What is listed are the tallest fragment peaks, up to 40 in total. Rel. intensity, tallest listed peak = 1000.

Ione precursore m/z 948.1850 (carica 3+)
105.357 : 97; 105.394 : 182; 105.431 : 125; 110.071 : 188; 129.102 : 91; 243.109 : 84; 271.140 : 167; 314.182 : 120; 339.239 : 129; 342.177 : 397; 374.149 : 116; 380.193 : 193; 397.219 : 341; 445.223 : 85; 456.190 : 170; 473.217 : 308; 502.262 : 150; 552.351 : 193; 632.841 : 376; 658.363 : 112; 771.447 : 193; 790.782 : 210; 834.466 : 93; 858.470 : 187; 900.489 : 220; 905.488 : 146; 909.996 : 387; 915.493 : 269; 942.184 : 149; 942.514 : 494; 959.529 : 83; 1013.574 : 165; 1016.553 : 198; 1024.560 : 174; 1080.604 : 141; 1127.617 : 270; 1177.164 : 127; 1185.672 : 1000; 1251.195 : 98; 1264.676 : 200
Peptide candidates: {"VGNAMPLKNVPLGTSVHNIEIRPGSGGK": "firm, 99%"}
Modified residues: none
Elemental formula: C123H208N38O37S
Calculated mass: 2841.5283 Da
Mass error: +1.7 ppm
Explained intensity: 88%
Cleavages seen: 14 of 27
From protein: Large ribosomal subunit protein uL2 (rplB, B2UMT7)
Protein positions: 126-153
Protein's organism: Akkermansia muciniphila
Precursor neutral mass: 2841.533 Da
Matched peaks: 1185.672 = y23²⁺ | 942.514 = precursor-NH3³⁺ | 342.177 = b4 | 909.996 = y18²⁺ | 632.841 = y12²⁺ | 397.219 = b8-H2O²⁺ | 473.217 = b5 | 1127.617 = y11 | 915.493 = b18²⁺ | 900.489 = y9 | 1264.676 = y12 | 1016.553 = y20²⁺ | 771.447 = y8 | 552.351 = int(PLKNV) | 110.071 = H immonium | 858.470 = b17²⁺ | 1024.560 = b10 | 456.190 = b5-NH3 | 271.140 = b3 | 1013.574 = y10 | 502.262 = y6 | 942.184 = precursor-H2O³⁺ | 1080.604 = y21²⁺ | 339.239 = int(PLK) | 1177.164 = y23-NH3²⁺ | 314.182 = a4 | 374.149 = int(GNAM) | 658.363 = y7 | 1251.195 = y24²⁺ | 129.102 = a2 | 445.223 = a5 | 243.109 = int(GNA) | 959.529 = y19²⁺

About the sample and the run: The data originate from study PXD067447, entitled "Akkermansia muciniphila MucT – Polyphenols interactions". Sample organism: Akkermansia muciniphila ATCC BAA-835. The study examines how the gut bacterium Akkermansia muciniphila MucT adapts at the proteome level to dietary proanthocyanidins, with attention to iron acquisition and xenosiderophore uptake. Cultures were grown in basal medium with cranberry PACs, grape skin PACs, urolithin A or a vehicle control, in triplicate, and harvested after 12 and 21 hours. Experimental condition: strain: MucT (ATCC BAA-835); material: cells; medium: basal medium; treatment: vehicle control; time: 21 h. The protease used was trypsin. Fragmentation by HCD; spectra measured on Orbitrap Exploris 480.